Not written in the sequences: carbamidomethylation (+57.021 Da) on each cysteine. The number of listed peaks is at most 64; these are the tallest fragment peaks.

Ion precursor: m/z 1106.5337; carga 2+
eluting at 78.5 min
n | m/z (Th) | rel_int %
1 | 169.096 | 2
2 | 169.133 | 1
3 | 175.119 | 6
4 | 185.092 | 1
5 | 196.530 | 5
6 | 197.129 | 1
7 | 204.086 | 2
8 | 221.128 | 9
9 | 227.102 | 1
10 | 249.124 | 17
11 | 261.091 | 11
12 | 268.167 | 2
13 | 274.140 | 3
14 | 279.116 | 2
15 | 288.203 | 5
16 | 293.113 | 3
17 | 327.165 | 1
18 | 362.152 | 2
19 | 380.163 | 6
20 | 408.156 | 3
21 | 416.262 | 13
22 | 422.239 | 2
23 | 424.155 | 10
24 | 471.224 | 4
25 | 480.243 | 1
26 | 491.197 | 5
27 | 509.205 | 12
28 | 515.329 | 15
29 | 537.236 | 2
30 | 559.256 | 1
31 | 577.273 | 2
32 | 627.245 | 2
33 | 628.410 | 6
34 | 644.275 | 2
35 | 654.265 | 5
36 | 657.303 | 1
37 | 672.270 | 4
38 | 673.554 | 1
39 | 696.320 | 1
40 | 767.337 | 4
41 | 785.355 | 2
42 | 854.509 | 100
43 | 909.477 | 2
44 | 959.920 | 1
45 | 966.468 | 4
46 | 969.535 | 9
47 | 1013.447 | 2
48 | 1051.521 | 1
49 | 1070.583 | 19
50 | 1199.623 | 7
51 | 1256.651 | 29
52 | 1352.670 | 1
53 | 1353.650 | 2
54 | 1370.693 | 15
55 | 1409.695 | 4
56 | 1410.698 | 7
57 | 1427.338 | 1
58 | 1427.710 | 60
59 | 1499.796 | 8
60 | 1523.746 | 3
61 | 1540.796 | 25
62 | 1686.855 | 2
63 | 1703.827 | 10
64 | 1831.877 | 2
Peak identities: 175.119 y_1, 221.128 a_2, 227.102 int(PE), 249.124 b_2, 261.091 int(ME), 279.116 int(FM), 288.203 y_2, 293.113 int(EY), 362.152 b_3-H2O, 380.163 b_3, 408.156 int(FME), 416.262 y_3, 424.155 int(MEY), 491.197 b_4-H2O, 509.205 b_4, 515.329 y_4, 537.236 int(MEYL), 628.410 y_5, 644.275 a_5, 654.265 b_5-H2O, 672.270 b_5, 767.337 b_6-H2O, 785.355 b_6, 854.509 y_7, 969.535 y_8, 1013.447 b_9, 1070.583 y_9, 1199.623 y_10, 1256.651 y_11, 1352.670 y_12-H2O, 1370.693 y_12, 1409.695 y_13-H2O, 1410.698 y_13-NH3, 1427.710 y_13, 1540.796 y_14
Peptide candidates:
1. TFMEYLGNGETDPEIVQLR - 0.99
Molecular formula: C97H150N24O33S
Monoisotopic mass: 2211.0518 Da
Mass error: +0.5 ppm
Protein match: Serine hydroxymethyltransferase (SMACR_07643, A0A8S8ZYD5)
Species: Sordaria macrospora
Measured neutral mass: 2211.053 Da

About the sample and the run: The origin of the sample is Sordaria macrospora. Sample conditions: strain: R19027 (wild type); genotype: wild type; genome: PRJNA391581; material: mycelium; time: 7 days; medium: BMM liquid medium; method: trypsin digestion, pH 8. Proteolytic enzyme: trypsin.